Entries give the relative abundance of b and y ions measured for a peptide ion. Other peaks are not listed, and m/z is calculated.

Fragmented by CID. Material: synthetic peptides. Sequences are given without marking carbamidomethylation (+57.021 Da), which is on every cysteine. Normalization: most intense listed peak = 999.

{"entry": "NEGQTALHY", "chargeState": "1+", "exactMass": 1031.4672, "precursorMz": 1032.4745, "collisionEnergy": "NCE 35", "mz_values": [301.114,319.140,429.173,432.224,503.261,530.221,601.258,604.309,714.342,732.367,789.389,851.401,918.432], "intensity_values": [25,98,12,83,92,22,56,109,126,26,379,999,65], "ann": ["b3","y2","b4","y3","y4","b5","b6","y5","b7","y6","y7","b8","y8"]}

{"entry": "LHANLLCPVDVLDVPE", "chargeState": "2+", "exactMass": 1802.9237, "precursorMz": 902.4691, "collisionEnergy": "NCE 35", "mz_values": [344.182,436.230,459.209,549.314,567.292,572.293,616.826,662.398,671.361,673.368,730.882,780.416,786.388,822.429,828.943,885.456,919.482,982.509,1018.550,1133.577,1142.540,1232.646,1255.624,1345.730,1460.757,1553.788,1559.825], "intensity_values": [26,3,9,9,3,13,24,87,10,14,133,265,7,193,22,7,1,108,63,40,70,81,10,62,71,1,999], "ann": ["y3","b4","y4","b5","b10++","y5","b11++","b6","y6","b12++","b13++","b14++","y7","b7","b15++","y8","b8","y9","b9","b10","y10","b11","y11","b12","b13","y14","b14"]}

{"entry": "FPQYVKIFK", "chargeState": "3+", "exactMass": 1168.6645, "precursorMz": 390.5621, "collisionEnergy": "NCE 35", "mz_values": [147.113,204.136,245.128,268.184,294.181,373.187,382.211,399.250,407.265,438.753,463.279,511.805,512.287,535.360,536.250,634.429,635.319,763.414,797.492,876.498,925.551], "intensity_values": [13,3,18,6,17,18,11,6,18,10,100,999,999,16,22,7,10,4,21,6,2], "ann": ["y1","y3++","b2","y4++","y2","b3","b6++","y6++","y3","b7++","y7++","y8++","b8++","y4","b4","y5","b5","b6","y6","b7","y7"]}

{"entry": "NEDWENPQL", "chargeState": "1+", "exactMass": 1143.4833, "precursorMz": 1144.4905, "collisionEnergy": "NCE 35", "mz_values": [357.213,359.120,471.256,545.199,600.299,674.242,786.378,788.285,885.337,901.405,1013.396,1030.448], "intensity_values": [216,31,230,168,47,163,85,999,102,92,309,22], "ann": ["y3","b3","y4","b4","y5","b5","y6","b6","b7","y7","b8","y8"]}

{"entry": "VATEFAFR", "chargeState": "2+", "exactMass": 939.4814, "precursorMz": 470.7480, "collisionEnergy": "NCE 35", "mz_values": [171.113,175.119,270.650,272.160,322.187,385.695,393.224,401.203,421.214,540.293,548.271,619.309,669.336,766.377,770.383,841.420], "intensity_values": [184,29,1,77,100,462,132,113,17,363,75,76,177,42,999,84], "ann": ["b2","y1","y4++","b3","y2","y6++","y3","b4","y7++","y4","b5","b6","y5","b7","y6","y7"]}

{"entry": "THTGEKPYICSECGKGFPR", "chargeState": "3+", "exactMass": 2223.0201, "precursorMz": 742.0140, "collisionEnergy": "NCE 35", "mz_values": [210.124,239.114,272.172,331.193,340.162,376.190,397.183,411.208,419.240,476.262,514.264,519.245,526.226,594.279,599.261,604.357,654.321,661.378,702.317,751.373,782.332,785.861,810.843,821.409,849.908,874.890,903.401,914.429,914.437,942.940,950.451,976.935,993.464,1025.462,1027.521,1037.483,1187.551,1197.514,1274.583,1310.598,1403.626,1570.714], "intensity_values": [4,140,40,32,49,31,73,42,136,158,54,71,301,67,91,67,349,191,445,55,71,373,94,111,193,98,65,143,143,630,87,81,999,133,44,80,23,65,4,21,31,37], "ann": ["y3++","b2","y2","y6++","b3","b7++","b4","y7++","y3","y4","b9++","y9++","b5","b10++","y10++","y5","b6","y6","b12++","b7","b13++","y13++","b14++","y7","y14++","b15++","b16++","y15++","b8","y16++","y8","b17++","y17++","b18++","b9","y9","b10","y10","b11","y11","b12","y13"]}

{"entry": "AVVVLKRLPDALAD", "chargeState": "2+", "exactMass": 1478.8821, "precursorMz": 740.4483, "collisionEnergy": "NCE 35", "mz_values": [270.181,318.166,369.250,389.203,435.738,440.311,482.334,488.837,499.785,504.230,546.350,556.327,581.869,601.283,605.861,610.429,638.411,655.396,673.930,704.930,714.367,766.530,870.468,879.614,976.667,998.563,1091.693,1111.647,1162.731,1210.715,1275.815,1309.784], "intensity_values": [424,16,405,65,1,98,317,9,32,120,712,186,260,537,397,114,382,798,924,61,277,462,794,999,68,805,327,554,74,252,20,56], "ann": ["b3","y3","b4","y4","y8++","b8++","b5","b9++","y9++","y5","b10++","y10++","b11++","y6","y11++","b6","b12++","y12++","b13++","y13++","y7","b7","y8","b8","b9","y9","b10","y10","b11","y11","b12","y12"]}

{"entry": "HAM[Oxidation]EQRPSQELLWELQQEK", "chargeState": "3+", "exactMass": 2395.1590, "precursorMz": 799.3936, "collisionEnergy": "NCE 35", "mz_values": [243.094,276.155,307.124,323.182,356.139,385.174,404.214,433.701,477.217,485.181,532.273,537.285,541.246,593.827,605.767,613.240,645.357,658.348,662.309,718.851,722.378,765.894,769.341,774.399,811.891,814.420,866.394,876.412,892.471,932.954,953.426,956.500,960.479,996.983,1021.021,1061.013,1073.563,1081.484,1094.539,1125.534,1130.057,1186.647,1210.527,1315.689,1323.611,1436.695,1443.748,1622.774,1627.833,1751.817,1783.934,1864.901], "intensity_values": [7,39,5,8,25,36,57,11,11,95,108,13,86,36,290,43,333,30,626,817,24,48,127,324,304,49,22,668,105,310,23,295,618,266,324,201,250,47,999,320,650,118,34,36,26,51,11,6,27,5,2,1], "ann": ["b4++","y2","b5++","y5++","b3","b6++","y3","b7++","b8++","b4","y4","y8++","b9++","y9++","b10++","b5","y5","y10++","b11++","b12++","y11++","y12++","b6","y6","b13++","y13++","b7","b14++","y14++","b15++","b8","y15++","y7","b16++","y16++","b17++","y8","b9","y17++","b18++","y18++","y9","b10","y10","b11","b12","y11","b13","y13","b14","y14","b15"]}

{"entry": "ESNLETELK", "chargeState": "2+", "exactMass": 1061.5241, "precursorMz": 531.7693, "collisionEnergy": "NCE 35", "mz_values": [217.082,245.647,260.197,310.169,331.125,366.711,389.239,423.732,444.209,490.287,573.251,619.330,674.299,732.414,803.342,846.457,916.426,933.489], "intensity_values": [19,3,88,1,14,1,117,40,46,662,30,999,8,115,11,64,23,6], "ann": ["b2","y4++","y2","y5++","b3","y6++","y3","y7++","b4","y4","b5","y5","b6","y6","b7","y7","b8","y8"]}

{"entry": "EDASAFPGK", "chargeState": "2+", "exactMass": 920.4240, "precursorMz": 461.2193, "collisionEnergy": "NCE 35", "mz_values": [147.113,204.134,224.631,245.077,260.150,301.187,303.666,316.114,339.184,396.698,403.146,448.255,474.183,519.293,606.325,621.251,677.362,718.304,775.326,792.389], "intensity_values": [9,35,1,28,3,999,17,21,64,6,18,664,14,215,120,34,88,6,3,3], "ann": ["y1","y2","y4++","b2","y5++","y3","y6++","b3","y7++","y8++","b4","y4","b5","y5","y6","b6","y7","b7","b8","y8"]}

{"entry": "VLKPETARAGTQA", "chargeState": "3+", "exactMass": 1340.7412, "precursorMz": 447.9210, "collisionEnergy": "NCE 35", "mz_values": [171.131,213.160,218.114,284.179,302.164,319.161,334.703,337.683,341.255,370.221,376.183,388.206,438.307,452.728,483.790,501.254,512.301,562.825,565.302,567.350,603.321,621.844,626.854,668.398,674.358,739.435,775.406,895.536,966.573,1001.501], "intensity_values": [1,27,5,4,7,5,8,1,4,16,6,2,6,1,15,3,52,219,87,4,5,25,999,3,3,1,1,1,1,1], "ann": ["b3++","b2","y2","b5++","y6++","y3","b6++","y7++","b3","b7++","y4","y8++","b4","y9++","b9++","y10++","b10++","b11++","y11++","b5","y6","y12++","b12++","b6","y7","b7","y8","b8","b9","y10"]}

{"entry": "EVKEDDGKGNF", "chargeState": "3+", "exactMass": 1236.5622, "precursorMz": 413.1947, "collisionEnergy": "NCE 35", "mz_values": [166.086,179.110,229.118,233.126,261.637,280.129,301.145,319.151,337.151,357.213,358.659,376.664,387.169,441.185,451.217,465.246,479.727,505.233,522.267,536.749,601.283,637.294,716.310,752.321,773.331,958.448], "intensity_values": [999,1,72,19,194,8,50,157,60,50,85,66,63,17,14,152,18,785,774,442,6,99,32,17,6,3], "ann": ["y1","b3++","b2","y4++","y5++","y2","b5++","y6++","y3","b3","b6++","y7++","b7++","y8++","b8++","y4","b9++","y9++","y5","b10++","b5","y6","b6","y7","b7","b9"]}

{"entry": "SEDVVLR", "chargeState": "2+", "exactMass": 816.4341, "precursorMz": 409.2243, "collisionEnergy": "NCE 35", "mz_values": [175.119,217.082,288.203,301.187,332.109,365.708,387.271,431.177,486.340,530.246,601.367,643.330,730.409], "intensity_values": [39,431,115,5,204,19,344,126,164,57,999,29,6], "ann": ["y1","b2","y2","y5++","b3","y6++","y3","b4","y4","b5","y5","b6","y6"]}